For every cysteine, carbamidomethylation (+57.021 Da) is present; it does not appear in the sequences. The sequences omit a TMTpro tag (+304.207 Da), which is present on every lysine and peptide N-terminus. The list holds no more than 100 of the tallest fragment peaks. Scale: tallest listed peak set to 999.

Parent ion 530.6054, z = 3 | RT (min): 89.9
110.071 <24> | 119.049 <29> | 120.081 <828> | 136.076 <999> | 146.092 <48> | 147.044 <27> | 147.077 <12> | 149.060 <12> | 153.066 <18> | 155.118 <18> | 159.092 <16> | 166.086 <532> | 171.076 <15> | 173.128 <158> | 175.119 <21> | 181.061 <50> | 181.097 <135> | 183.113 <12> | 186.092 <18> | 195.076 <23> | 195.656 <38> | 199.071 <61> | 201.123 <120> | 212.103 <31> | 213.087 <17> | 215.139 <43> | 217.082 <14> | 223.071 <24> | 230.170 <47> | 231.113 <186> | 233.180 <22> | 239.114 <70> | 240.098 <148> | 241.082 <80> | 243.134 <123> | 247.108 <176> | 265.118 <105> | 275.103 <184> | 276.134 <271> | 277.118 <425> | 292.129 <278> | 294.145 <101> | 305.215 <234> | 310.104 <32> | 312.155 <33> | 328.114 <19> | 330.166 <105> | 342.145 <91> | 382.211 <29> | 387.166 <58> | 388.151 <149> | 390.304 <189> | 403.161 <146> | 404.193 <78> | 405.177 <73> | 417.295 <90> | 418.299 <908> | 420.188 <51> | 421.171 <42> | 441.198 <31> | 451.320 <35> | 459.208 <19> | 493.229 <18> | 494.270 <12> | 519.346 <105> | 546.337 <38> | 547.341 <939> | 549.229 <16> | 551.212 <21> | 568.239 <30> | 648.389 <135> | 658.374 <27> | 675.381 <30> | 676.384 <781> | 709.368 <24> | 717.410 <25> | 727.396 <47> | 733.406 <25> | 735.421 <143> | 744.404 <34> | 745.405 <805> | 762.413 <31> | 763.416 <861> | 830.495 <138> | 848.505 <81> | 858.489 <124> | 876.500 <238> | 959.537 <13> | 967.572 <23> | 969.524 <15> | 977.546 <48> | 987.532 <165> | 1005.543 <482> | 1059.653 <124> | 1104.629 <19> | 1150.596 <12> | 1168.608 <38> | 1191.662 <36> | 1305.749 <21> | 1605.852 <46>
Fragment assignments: 166.086 (y1 +F); 294.145 (y2 +Q); 418.299 (b1 +L); 547.341 (b2 +E); 676.384 (b3 +E); 763.416 (b4 +S); 876.500 (b5 +L); 1005.543 (b6 +E); 1168.608 (b7 +Y); 276.134 (y2-18); 277.118 (y2-17); 404.193 (y3-18); 405.177 (y3-17); 568.239 (y4-17); 658.374 (b3-18); 745.405 (b4-18); 858.489 (b5-18); 987.532 (b6-18); 1150.596 (b7-18); 390.304 (a1); 519.346 (a2); 648.389 (a3); 735.421 (a4); 848.505 (a5); 977.546 (a6); 173.128 (int SL-28); 183.113 (int SL-18); 199.071 (int ES-18); 201.123 (int SL); 215.139 (int LE-28); 217.082 (int ES); 243.134 (int LE); 292.129 (int YQ); 312.155 (int ESL-18); 330.166 (int ESL); 403.161 (int EYQ-18); 420.188 (int YQQ); 421.171 (int EYQ); 459.208 (int EESL); 493.229 (int SLEY); 549.229 (int EYQQ); 120.081 (imm F); 136.076 (imm Y); 305.215 (cleaved tag)
Putative peptide: LEESLEYQQF
ID confidence: 99%
Modified residues: only the fixed ones | Molecular formula: C66[13C]7H109N13[15N]2O24 | Monoisotopic mass: 1588.7945 Da | Error: -0.1 ppm | Intensity explained: 79% | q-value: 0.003 | Measured neutral mass: 1588.794 Da | Order not fixed by the main ion series: none

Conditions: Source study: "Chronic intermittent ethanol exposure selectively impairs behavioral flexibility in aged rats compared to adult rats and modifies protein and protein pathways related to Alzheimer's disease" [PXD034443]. The sample is from Rattus norvegicus. Conditions of this sample: material: hippocampus; time: young adult (8 weeks old at start); tmt mix: ethanol gavage and water gavage rats; fraction: 12. Digestion: trypsin. Instrument: Q Exactive HF.